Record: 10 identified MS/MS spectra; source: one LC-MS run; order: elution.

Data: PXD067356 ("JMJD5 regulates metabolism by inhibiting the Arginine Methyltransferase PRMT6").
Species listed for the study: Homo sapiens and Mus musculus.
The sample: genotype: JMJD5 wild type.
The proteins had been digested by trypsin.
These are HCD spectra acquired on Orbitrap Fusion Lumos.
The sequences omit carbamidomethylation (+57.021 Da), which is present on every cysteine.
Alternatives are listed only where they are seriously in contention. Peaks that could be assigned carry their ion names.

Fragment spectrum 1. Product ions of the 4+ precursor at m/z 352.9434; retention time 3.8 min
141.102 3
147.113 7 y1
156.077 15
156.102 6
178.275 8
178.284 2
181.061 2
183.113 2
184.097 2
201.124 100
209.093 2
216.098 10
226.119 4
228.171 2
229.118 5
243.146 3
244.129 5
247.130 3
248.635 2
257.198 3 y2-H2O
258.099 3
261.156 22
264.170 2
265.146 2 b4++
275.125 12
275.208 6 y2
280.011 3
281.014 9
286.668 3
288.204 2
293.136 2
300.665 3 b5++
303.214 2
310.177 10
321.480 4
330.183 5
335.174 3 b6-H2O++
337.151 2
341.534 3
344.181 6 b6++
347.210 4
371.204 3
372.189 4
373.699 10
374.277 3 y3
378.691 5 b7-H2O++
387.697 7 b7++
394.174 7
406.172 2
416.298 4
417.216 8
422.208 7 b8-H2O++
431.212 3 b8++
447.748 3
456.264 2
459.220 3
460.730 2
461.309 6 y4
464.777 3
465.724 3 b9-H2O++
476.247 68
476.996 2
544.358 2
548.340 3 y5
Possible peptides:
- RRESASSSSSVKK [90%]
Monoisotopic mass: 1407.7430 Da
Intensity explained: 15%
Bonds covered: 9 of 12

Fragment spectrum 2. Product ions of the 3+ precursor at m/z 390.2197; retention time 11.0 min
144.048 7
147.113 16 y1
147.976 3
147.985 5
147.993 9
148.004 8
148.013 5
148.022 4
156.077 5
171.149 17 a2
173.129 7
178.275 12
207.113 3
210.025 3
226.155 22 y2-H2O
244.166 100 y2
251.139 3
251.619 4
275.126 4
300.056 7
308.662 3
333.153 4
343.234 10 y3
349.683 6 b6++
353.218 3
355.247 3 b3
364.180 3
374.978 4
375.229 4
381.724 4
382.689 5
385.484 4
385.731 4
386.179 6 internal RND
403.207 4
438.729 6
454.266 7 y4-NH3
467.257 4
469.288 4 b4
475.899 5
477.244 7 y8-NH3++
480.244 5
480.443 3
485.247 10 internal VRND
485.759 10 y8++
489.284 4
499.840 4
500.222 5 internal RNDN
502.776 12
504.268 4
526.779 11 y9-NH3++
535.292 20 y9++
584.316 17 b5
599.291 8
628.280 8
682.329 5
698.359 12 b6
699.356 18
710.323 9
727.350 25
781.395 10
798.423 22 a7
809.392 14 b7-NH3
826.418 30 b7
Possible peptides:
- VVRNDNQVPK [99%]
Monoisotopic mass: 1167.6360 Da
Intensity explained: 57%
Bonds covered: 9 of 9
Source protein: RPA-related protein RADX (RADX, Q6NSI4)
Location: 445-454
Taxon: Homo sapiens

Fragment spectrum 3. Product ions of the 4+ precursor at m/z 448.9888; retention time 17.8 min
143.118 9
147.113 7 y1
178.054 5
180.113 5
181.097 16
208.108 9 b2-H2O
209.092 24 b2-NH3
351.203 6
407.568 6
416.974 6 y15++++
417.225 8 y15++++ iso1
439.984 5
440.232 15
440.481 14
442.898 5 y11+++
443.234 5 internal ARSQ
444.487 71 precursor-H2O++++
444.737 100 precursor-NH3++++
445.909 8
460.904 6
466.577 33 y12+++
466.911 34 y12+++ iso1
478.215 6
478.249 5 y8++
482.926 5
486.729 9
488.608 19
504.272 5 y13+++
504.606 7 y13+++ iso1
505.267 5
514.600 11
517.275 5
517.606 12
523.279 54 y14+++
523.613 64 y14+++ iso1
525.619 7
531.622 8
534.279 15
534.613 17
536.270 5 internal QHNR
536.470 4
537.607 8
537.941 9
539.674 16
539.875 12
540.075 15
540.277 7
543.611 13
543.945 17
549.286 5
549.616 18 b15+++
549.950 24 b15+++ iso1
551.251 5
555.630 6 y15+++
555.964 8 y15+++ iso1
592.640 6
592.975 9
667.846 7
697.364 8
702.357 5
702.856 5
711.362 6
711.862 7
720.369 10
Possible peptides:
- QPGLARSQHNRWAGSK [90%]
Monoisotopic mass: 1791.9241 Da
Intensity explained: 56%
Bonds covered: 7 of 15
Source protein: Breast cancer type 1 susceptibility protein (BRCA1, P38398)
Location: 310-325
Taxon: Homo sapiens

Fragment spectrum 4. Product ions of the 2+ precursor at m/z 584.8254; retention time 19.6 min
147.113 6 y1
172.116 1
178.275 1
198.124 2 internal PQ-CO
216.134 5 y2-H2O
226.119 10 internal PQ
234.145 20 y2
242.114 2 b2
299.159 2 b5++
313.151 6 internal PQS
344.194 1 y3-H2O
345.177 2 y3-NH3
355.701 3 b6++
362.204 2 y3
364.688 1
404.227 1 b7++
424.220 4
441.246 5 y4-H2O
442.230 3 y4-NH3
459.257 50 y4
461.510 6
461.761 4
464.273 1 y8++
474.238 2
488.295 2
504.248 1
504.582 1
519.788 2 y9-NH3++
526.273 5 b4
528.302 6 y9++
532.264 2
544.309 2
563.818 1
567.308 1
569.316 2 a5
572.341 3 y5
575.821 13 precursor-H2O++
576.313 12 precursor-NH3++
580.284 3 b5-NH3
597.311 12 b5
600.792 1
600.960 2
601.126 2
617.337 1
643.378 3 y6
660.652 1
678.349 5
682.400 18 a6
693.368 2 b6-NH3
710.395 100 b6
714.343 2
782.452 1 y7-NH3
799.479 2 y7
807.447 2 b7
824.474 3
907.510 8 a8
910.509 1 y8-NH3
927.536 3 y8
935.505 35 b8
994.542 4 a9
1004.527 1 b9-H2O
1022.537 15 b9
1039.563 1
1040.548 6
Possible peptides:
- [+42.0106]-AQQRALPQSK [99%]
Monoisotopic mass: 1167.6360 Da
Intensity explained: 87%
Bonds covered: 9 of 9

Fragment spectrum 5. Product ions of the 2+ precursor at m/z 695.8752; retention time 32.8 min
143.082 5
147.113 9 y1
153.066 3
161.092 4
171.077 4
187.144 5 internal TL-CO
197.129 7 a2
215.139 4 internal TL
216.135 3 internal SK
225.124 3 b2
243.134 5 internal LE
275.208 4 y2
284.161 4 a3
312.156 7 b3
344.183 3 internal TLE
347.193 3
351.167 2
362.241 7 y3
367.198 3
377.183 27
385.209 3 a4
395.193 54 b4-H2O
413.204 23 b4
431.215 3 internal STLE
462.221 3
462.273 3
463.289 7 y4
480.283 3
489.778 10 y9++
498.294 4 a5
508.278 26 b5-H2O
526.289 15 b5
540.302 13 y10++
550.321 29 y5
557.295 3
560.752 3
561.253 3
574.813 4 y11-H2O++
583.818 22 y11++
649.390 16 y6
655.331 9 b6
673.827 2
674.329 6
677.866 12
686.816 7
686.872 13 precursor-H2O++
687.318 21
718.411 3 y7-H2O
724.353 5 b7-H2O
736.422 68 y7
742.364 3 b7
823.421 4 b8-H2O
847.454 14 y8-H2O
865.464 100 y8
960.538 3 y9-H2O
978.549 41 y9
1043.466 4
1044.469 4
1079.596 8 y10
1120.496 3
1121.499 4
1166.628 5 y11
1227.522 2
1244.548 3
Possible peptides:
- [-17.0265]-QISTLESVSTSKK [99%]
Monoisotopic mass: 1389.7351 Da
Intensity explained: 80%
Bonds covered: 11 of 12
Source protein: E3 UFM1-protein ligase 1 (UFL1, O94874)
Location: 403-415
Taxon: Homo sapiens

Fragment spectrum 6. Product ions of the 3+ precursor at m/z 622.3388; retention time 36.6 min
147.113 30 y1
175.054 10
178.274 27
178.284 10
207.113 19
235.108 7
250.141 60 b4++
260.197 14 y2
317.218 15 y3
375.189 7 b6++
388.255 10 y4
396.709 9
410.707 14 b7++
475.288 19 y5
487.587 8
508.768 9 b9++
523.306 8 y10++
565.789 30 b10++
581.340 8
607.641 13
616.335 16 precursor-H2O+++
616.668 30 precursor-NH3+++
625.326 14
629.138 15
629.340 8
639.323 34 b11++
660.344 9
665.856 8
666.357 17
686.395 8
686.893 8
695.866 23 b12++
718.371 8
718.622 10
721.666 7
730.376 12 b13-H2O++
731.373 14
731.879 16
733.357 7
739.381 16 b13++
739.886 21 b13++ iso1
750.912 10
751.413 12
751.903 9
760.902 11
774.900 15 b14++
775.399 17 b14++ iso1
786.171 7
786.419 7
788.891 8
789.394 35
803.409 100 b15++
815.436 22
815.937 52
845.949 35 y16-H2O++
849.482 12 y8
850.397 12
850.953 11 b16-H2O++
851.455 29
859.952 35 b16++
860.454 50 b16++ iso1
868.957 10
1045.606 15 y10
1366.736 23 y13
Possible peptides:
- RARDYSAPVNFISAGLK [99%]
Monoisotopic mass: 1863.9955 Da
Intensity explained: 59%
Bonds covered: 11 of 16

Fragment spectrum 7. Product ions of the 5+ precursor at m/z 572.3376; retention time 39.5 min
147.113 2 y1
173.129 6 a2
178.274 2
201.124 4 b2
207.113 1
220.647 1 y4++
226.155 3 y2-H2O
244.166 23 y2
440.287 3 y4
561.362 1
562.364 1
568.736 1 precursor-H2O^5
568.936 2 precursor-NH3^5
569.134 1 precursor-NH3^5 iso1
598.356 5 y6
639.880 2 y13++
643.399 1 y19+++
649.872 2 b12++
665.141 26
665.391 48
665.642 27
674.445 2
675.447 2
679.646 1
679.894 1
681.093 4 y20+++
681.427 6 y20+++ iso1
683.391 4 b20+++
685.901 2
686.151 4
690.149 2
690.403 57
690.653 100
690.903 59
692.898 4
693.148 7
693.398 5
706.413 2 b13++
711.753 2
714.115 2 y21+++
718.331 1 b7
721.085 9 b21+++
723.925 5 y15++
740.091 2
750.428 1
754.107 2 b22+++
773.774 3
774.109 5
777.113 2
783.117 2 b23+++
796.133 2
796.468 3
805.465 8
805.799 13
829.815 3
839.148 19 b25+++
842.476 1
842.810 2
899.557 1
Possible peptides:
- VTGRCGSVLVRLIPAPRGTGIVSAPVPK [99%]
Monoisotopic mass: 2856.6484 Da
Intensity explained: 22%
Bonds covered: 15 of 27

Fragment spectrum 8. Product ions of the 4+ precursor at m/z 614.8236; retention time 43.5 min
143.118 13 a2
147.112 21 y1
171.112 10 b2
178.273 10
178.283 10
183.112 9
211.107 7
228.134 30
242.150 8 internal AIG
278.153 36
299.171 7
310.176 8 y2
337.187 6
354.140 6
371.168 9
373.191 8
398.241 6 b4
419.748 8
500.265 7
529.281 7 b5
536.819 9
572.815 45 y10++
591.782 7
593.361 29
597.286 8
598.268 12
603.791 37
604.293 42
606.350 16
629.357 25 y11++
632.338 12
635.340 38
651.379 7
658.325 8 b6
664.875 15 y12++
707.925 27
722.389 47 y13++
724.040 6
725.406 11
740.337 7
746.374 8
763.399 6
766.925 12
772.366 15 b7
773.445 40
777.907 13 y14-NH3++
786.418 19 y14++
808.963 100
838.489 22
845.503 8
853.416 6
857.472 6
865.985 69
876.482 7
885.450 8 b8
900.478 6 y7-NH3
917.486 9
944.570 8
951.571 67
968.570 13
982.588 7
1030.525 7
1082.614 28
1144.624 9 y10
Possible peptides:
- AVVQMENLQDAIGAVNSLHRYK [99%]
Monoisotopic mass: 2455.2642 Da
Intensity explained: 25%
Bonds covered: 12 of 21
Source protein: Meiosis regulator and mRNA stability factor 1 (MARF1, Q9Y4F3)
Location: 836-857
Taxon: Homo sapiens
Looks chimeric with: LNAMLRLGVLQPEVYK [z=3] - b2 228.13, b3 299.17, y5 635.34, y6 763.40, y7 876.48, b9 968.57

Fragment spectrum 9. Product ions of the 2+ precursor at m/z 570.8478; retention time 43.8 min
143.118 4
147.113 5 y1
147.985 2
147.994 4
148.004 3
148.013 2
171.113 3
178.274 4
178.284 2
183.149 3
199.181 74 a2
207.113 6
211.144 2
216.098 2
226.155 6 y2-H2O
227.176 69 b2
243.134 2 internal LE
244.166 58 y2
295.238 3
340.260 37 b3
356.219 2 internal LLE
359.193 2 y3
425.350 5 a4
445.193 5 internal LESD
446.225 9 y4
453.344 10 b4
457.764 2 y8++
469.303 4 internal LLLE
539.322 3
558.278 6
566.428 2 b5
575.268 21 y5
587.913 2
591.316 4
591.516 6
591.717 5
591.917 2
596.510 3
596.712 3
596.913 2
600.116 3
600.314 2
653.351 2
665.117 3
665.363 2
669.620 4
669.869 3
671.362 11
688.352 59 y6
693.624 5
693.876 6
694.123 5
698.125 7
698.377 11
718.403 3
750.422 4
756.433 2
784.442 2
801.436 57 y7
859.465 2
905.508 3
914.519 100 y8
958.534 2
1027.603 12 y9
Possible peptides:
- LLLLLESDPK [99%]
Monoisotopic mass: 1139.6802 Da
Intensity explained: 77%
Bonds covered: 9 of 9
Source protein: SCL-interrupting locus protein (STIL, Q15468)
Location: 244-253
Taxon: Homo sapiens

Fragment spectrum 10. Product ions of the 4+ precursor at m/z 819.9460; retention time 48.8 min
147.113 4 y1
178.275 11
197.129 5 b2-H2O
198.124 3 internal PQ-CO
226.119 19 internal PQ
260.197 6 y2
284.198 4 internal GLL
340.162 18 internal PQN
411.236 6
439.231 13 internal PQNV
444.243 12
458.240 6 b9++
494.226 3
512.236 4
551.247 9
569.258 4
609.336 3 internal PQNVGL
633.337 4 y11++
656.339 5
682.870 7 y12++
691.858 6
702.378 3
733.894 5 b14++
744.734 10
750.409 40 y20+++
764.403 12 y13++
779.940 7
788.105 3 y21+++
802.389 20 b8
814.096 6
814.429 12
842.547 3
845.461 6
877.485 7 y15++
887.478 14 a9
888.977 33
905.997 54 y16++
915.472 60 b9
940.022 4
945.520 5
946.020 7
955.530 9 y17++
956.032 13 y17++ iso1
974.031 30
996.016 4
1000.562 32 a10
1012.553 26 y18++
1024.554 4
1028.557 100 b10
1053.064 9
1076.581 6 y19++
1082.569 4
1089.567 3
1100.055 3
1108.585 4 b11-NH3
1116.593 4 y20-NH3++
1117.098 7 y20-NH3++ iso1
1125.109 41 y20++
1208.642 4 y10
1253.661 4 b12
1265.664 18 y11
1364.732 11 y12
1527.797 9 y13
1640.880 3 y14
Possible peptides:
- ITRMGGEGLLPQNVGLLYVGGYERPFAQIK [99%]
Monoisotopic mass: 3275.7489 Da
Intensity explained: 74%
Bonds covered: 15 of 29